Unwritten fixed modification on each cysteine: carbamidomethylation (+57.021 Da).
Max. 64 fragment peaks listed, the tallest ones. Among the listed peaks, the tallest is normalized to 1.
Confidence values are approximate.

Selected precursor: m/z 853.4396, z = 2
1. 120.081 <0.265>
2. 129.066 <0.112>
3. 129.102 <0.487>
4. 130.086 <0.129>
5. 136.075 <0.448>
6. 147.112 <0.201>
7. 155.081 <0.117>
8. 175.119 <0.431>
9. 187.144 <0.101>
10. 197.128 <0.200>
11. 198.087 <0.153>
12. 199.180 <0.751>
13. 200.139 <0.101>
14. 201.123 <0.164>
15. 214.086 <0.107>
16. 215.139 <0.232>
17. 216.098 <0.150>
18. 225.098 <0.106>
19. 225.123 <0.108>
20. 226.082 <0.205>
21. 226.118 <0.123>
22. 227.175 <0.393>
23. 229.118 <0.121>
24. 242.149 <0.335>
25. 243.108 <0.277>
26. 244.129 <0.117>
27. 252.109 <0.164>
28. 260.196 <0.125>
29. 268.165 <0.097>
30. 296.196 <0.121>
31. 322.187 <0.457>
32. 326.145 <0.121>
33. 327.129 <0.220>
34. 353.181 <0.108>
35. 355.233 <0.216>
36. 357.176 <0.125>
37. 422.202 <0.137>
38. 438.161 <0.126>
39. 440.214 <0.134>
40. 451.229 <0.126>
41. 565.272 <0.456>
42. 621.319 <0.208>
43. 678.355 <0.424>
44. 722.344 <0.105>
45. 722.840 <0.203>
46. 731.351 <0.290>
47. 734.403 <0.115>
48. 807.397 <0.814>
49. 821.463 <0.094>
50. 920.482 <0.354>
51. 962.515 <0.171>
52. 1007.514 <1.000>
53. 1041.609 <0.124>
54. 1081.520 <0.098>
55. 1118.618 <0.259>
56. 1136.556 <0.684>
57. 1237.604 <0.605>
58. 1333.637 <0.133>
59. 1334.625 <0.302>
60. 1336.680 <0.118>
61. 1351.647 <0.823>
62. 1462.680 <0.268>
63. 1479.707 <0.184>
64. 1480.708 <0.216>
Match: LLQNTESIEINEFR, probability 0.99
Mods: none
Chemical formula: C74H120N20O26
Monoisotopic mass: 1704.8683 Da
Share of listed intensity explained: 64%
Backbone bonds with an ion: 12 of 13
Organism: Methanothermobacter thermautotrophicus
Stretches of unproven order: none
Fragment annotation: 120.081 imm(F); 175.119 y(1); 198.087 int. NT-H2O; 199.180 a(2); 201.123 int. SI; 216.098 int. NT; 227.175 b(2); 242.149 int. LQ; 243.108 int. QN; 322.187 y(2); 355.233 b(3); 357.176 int. EIN; 451.229 y(3); 565.272 y(4); 678.355 y(5); 731.351 y(12)-H2O 2+; 807.397 y(6); 920.482 y(7); 1007.514 y(8); 1136.556 y(9); 1237.604 y(10); 1333.637 y(11)-H2O; 1334.625 y(11)-NH3; 1351.647 y(11); 1462.680 y(12)-NH3; 1479.707 y(12); 1480.708 y(12) 13C
Probably mixed in: ELQSMGVDIISTGGTAK, 2+, precursor 853.93. Ions: 147.112 y(1); 621.319 y(7); 734.403 y(8); 962.515 y(10); 1336.680 y(14)

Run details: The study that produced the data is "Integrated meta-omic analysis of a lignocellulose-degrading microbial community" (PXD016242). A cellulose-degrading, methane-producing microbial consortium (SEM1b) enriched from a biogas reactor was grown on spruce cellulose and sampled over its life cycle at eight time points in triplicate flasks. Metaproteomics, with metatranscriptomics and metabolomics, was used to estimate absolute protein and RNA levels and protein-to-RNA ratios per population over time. Sample details: organism: SEM1b microbial consortium (Ruminiclostridium thermocellum, Coprothermobacter proteolyticus, Methanothermobacter thermautotrophicus and others); material: cells from culture; medium: spruce cellulose medium; time: 18 h. Peptides were produced with trypsin as the protease. Fragmentation by HCD; spectra measured on Q Exactive.